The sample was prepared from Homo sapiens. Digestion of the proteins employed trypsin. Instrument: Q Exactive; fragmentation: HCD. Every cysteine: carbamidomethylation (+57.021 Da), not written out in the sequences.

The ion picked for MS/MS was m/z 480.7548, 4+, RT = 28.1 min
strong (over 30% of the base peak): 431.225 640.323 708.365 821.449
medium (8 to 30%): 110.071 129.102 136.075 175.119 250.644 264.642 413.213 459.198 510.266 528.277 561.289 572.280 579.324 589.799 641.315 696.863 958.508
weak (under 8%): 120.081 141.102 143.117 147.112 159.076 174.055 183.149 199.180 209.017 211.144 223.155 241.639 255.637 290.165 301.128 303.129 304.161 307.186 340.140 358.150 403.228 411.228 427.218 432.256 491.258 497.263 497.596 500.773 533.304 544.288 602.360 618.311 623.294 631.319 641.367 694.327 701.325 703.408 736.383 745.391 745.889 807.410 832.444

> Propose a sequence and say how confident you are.
* KTGGSPITGYHLEFKER, confident

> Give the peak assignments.
- imm. H, 110.071
- imm. F, 120.081
- imm. Y, 136.075
- internal-TG, 159.076
- y1+, 175.119
- internal-PI-CO, 183.149
- internal-PI, 211.144
- b6-H2O++, 255.637
- b6++, 264.642
- y4++, 290.165
- internal-YH, 301.128
- internal-TGGS, 303.129
- y2+, 304.161
- internal-GYH, 358.150
- a5+, 403.228
- y6++, 411.228
- b5-H2O+, 413.213
- y10+++, 427.218
- b5+, 431.225
- y3+, 432.256
- internal-TGYH, 459.198
- y12+++, 497.263
- b6-H2O+, 510.266
- b6+, 528.277
- y8++, 561.289
- y4+, 579.324
- y9++, 589.799
- y10-H2O++, 631.319
- y10++, 640.323
- y11++, 696.863
- y5+, 708.365
- y12-H2O++, 736.383
- y12++, 745.391
- y12++ isotope, 745.889
- y6+, 821.449
- y7+, 958.508

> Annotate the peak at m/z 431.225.
The signal at m/z 431.225 is annotated b5+: the first 5 residues (KTGGS), charge 1+.

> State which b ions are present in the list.
b5 and b6.

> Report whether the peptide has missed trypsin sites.
The missed-cleavage count is 2, with no cut after K1 and K15.

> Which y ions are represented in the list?
y1, y2, y3, y4, y5, y6, y7, y8, y9, y10, y11 and y12.